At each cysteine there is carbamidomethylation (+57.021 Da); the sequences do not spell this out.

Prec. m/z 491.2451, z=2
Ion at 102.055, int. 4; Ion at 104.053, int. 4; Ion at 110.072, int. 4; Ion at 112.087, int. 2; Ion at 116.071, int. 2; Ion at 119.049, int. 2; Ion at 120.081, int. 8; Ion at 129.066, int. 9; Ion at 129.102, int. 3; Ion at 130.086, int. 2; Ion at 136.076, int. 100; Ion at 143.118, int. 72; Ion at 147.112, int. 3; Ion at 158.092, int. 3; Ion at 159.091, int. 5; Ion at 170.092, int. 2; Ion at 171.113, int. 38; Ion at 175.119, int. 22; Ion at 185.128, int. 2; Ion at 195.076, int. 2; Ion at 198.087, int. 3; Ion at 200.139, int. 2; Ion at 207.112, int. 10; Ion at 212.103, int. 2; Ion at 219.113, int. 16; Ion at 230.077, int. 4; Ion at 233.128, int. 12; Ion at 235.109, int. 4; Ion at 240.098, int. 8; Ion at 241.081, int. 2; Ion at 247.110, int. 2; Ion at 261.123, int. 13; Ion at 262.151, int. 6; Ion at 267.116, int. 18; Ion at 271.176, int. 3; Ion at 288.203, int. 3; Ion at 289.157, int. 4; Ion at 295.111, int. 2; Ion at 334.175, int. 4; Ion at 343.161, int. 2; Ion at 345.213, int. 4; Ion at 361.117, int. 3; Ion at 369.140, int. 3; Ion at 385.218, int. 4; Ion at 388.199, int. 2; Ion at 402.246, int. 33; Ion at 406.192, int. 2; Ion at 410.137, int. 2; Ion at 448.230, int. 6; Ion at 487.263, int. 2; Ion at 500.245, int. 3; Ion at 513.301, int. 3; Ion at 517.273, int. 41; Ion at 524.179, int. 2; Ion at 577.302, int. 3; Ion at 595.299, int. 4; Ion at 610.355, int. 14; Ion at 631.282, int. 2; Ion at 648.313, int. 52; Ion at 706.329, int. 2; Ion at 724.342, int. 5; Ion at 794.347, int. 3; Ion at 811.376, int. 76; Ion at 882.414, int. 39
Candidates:
1. VAYMDNIR (99%)
Modified residues: none
Calculated monoisotopic mass: 980.4750 Da
Error: +0.7 ppm
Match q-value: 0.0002
Source protein: Uncharacterized protein (CHLRE_12g498200v5, A8JGK2)
Residues: 7-14
Organism: Chlamydomonas reinhardtii
Precursor neutral mass: 980.476 Da
Residues the ladder does not order: none
Assignments: 175.119 -> y1 +R, 288.203 -> y2 +I, 402.246 -> y3 +N, 517.273 -> y4 +D, 648.313 -> y5 +M, 811.376 -> y6 +Y, 406.192 -> y6²⁺, 882.414 -> y7 +A, 171.113 -> b2 +VA, 334.175 -> b3 +Y, 158.092 -> y1-NH3, 271.176 -> y2-NH3, 385.218 -> y3-NH3, 500.245 -> y4-NH3, 631.282 -> y5-NH3, 794.347 -> y6-NH3, 143.118 -> a2, 207.112 -> internal AY-CO, 230.077 -> internal DN, 235.109 -> internal AY, 267.116 -> internal YM-CO, 295.111 -> internal YM, 343.161 -> internal DNI, 361.117 -> internal MDN, 410.137 -> internal YMD, 524.179 -> internal YMDN, 104.053 -> Imm-M, 112.087 -> Imm-R-NH3, 136.076 -> Imm-Y

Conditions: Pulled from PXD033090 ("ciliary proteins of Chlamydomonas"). Sample source (organism): Chlamydomonas reinhardtii. Sample details: strain: 21gr (CC-1690, mt+); genotype: wild type; material: cilia. Enzyme used for proteolysis: trypsin. Instrument = Q Exactive HF; fragmentation = HCD.